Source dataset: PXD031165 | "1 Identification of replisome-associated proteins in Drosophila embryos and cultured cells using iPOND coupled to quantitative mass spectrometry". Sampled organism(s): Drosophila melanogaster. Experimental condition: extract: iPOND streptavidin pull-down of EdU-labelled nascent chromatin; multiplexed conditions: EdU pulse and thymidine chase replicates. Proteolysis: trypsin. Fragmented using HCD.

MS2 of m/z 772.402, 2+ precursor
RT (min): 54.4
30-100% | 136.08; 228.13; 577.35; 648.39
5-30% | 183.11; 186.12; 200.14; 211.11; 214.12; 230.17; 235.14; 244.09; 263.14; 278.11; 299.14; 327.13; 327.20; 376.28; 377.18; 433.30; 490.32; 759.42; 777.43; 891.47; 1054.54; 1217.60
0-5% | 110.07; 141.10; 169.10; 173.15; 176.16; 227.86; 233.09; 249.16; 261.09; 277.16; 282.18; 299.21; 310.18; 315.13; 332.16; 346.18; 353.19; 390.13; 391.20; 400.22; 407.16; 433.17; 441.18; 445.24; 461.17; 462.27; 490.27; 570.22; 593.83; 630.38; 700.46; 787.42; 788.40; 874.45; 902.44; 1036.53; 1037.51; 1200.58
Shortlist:
1. INVYYNEASGGK[TMT6plex] [0.99]
Chemical formula: C66[13C]4H107N16[15N]O22
Theoretical neutral mass: 1542.7881 Da
Explained intensity: 89%
Backbone bonds with an ion: 10 of 11
Neutral mass: 1542.789 Da
Residues the ladder does not order: I1-N2
Labelled peaks:
136.08,imm Y
186.12,internal NV-CO
200.14,a2
211.11,b2-NH3
214.12,internal NV
228.13,b2
230.17,whole tag
235.14,internal VY-CO
244.09,internal NE
263.14,internal VY
278.11,internal YN
299.14,internal YY-CO
299.21,a3
310.18,b3-NH3
315.13,internal NEA
327.13,internal YY
327.20,b3
376.28,y1
377.18,internal NVY
407.16,internal YNE
433.30,y2
441.18,internal YYN
462.27,a4
490.27,b4
490.32,y3
570.22,internal YYNE
577.35,y4
630.38,y5-H2O
648.39,y5
759.42,y6-H2O
777.43,y6
874.45,y7-NH3
891.47,y7
1036.53,y8-H2O
1037.51,y8-NH3
1054.54,y8
1200.58,y9-NH3
1217.60,y9